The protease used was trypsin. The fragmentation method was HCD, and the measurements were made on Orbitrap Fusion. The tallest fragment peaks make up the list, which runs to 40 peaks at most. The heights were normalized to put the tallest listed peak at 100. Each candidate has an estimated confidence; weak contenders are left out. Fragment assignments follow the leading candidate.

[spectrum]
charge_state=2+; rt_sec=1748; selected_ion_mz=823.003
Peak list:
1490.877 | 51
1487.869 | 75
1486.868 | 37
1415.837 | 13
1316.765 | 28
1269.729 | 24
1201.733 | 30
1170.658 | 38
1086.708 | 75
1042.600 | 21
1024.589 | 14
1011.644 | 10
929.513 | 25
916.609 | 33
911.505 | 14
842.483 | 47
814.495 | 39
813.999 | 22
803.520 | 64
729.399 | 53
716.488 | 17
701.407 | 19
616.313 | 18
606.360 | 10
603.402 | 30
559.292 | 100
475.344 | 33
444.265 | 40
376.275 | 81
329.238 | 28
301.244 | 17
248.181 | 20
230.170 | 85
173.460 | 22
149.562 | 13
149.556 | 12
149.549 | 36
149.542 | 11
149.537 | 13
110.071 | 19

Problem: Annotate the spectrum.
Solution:
intact tag: 230.170
a_1+: 301.244
b_1+: 329.238
y_1+: 376.275
b_2+: 444.265
y_2+: 475.344
b_3+: 559.292
y_3+: 603.402
b_4+: 616.313
a_5+: 701.407
y_4+: 716.488
b_5+: 729.399
y_5+: 803.520
parent-H2O++: 813.999
parent-NH3++: 814.495
b_6+: 842.483
b_7-H2O+: 911.505
y_6+: 916.609
b_7+: 929.513
b_8-H2O+: 1024.589
b_8+: 1042.600
y_8+: 1086.708
b_9+: 1170.658
y_9+: 1201.733
b_10+: 1269.729
y_10+: 1316.765

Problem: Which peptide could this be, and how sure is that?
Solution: [TMT6plex]-VDDGLISLQVK[TMT6plex] (99%)

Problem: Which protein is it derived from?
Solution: Pyruvate kinase PKM (PKM, P14618), residues 176 to 186.

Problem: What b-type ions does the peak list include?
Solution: b1, b2, b3, b4, b5, b6, b7, b8, b9 and b10.

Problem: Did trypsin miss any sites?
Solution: Missed sites: 0.